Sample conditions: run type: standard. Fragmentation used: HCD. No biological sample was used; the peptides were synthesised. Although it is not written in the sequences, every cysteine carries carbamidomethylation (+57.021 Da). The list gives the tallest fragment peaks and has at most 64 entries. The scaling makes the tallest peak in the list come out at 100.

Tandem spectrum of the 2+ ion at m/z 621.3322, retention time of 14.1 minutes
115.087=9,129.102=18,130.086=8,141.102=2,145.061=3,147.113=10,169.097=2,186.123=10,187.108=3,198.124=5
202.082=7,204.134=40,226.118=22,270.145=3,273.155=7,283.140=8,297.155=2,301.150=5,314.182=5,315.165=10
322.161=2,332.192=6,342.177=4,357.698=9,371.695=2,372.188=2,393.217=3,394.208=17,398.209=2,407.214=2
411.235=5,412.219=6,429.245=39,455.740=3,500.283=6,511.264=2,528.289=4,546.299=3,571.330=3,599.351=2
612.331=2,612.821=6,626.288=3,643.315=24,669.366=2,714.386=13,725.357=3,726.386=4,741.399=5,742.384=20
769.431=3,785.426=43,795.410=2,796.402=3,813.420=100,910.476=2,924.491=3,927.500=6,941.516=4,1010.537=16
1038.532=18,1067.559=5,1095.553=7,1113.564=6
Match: SGGVARDVAPQGK
Confidence: 0.99
Not ruled out: none found
Mods: none
Molecular formula: C51H88N18O18
Theoretical neutral mass: 1240.6524 Da
Intensity explained: 87%
Backbone bonds with an ion: 11 of 12
Neutral mass: 1240.650 Da
Annotation:
  129.102 y1-H2O
  130.086 y1-NH3
  141.102 AP-CO internal
  145.061 b2
  147.113 y1
  169.097 AP internal
  186.123 y2-H2O
  187.108 y2-NH3
  198.124 PQ-CO internal
  202.082 b3
  204.134 y2
  226.118 PQ internal
  273.155 a4
  283.140 b4-H2O
  297.155 APQ internal
  301.150 b4
  314.182 y3-H2O
  315.165 y3-NH3
  322.161 b7²⁺
  332.192 y3
  371.695 b8²⁺
  372.188 b5
  398.209 b9-H2O²⁺
  407.214 b9²⁺
  411.235 y4-H2O
  412.219 y4-NH3
  429.245 y4
  455.740 b10²⁺
  500.283 y5
  511.264 b6-NH3
  528.289 b6
  599.351 y6
  612.331 precursor-H2O²⁺
  612.821 precursor-NH3²⁺
  626.288 b7-NH3
  643.315 b7
  714.386 a8
  725.357 b8-NH3
  742.384 b8
  785.426 a9
  795.410 b9-H2O
  796.402 b9-NH3
  813.420 b9
  910.476 b10
  924.491 y9-NH3
  941.516 y9
  1010.537 a11
  1038.532 b11
  1067.559 a12
  1095.553 b12